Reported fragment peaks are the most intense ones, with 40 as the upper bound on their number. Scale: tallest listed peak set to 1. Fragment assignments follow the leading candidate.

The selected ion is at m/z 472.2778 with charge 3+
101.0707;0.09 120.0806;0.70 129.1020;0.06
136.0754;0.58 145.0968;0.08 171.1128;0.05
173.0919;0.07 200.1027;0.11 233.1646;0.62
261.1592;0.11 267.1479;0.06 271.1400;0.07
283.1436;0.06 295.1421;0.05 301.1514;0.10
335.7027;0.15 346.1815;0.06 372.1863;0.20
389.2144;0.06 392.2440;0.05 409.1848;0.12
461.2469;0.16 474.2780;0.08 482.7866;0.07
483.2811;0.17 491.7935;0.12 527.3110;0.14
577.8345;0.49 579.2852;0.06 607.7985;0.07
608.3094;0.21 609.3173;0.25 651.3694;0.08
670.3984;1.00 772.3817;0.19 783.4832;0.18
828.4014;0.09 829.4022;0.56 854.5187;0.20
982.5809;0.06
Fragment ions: 346.1815 is y3+, 474.2780 is y4+, 670.3984 is y6+, 335.7027 is y6++, 783.4832 is y7+, 392.2440 is y7++, 854.5187 is y8+, 982.5809 is y9+, 491.7935 is y9++, 527.3110 is y10++, 577.8345 is y11++, 261.1592 is b2+, 483.2811 is y9-NH3++, 233.1646 is a2+, 145.0968 is int. TA-CO, 173.0919 is int. TA, 200.1027 is int. AQ, 271.1400 is int. AQA, 301.1514 is int. TAQ, 372.1863 is int. TAQA, 101.0707 is immonium Q, 120.0806 is immonium F
Matches:
1. FITAQALPVKGNR [confident, 99%]
Modified residues: none; Formula: C64H107N19O17; Error: +1.6 ppm; Explained intensity: 63%; Bonds covered: 8 of 12; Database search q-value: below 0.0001; Source protein: Alpha-2-macroglobulin domain protein (Amuc_1565, B2ULJ9); Position in protein: 190-202; Protein's organism: Akkermansia muciniphila; Precursor neutral mass: 1413.812 Da; Stretches of unproven order: F1-I2, P8-V9, G11-R13

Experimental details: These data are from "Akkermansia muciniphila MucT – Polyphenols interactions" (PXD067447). The analysed material came from Akkermansia muciniphila ATCC BAA-835. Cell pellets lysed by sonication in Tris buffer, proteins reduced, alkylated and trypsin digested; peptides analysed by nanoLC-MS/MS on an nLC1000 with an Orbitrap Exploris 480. Sample details: strain: MucT (ATCC BAA-835); material: cells; medium: basal medium; treatment: vehicle control; time: 21 h. Digestion protease: trypsin. MS instrument: Orbitrap Exploris 480 | fragmentation: HCD.